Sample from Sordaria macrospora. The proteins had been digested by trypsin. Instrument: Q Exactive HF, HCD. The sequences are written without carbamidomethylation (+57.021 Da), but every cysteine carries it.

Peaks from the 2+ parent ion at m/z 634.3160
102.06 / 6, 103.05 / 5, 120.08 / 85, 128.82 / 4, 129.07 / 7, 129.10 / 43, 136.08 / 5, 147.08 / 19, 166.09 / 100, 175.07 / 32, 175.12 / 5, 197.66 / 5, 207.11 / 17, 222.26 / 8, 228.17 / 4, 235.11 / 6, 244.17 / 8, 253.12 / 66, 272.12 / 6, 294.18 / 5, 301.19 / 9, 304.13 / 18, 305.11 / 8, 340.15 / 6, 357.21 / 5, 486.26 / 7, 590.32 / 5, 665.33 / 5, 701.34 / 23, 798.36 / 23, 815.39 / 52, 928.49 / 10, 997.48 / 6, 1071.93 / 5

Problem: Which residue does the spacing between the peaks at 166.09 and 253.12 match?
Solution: Peak-to-peak difference 87.03; matches serine (S), residue mass 87.03.

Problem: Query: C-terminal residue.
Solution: F, that is, phenylalanine.

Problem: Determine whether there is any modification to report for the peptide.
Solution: No modifications to list.

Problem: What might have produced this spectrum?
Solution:
* KVEESQNISSF (prob. 0.99)

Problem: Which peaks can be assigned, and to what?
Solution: 102.06: immonium E, 120.08: immonium F, 147.08: int. SS-CO, 166.09: y1, 175.07: int. SS, 228.17: b2, 235.11: y2-H2O, 253.12: y2, 340.15: y3, 357.21: b3, 486.26: b4, 701.34: b6, 798.36: b7-NH3, 815.39: b7, 997.48: b9-H2O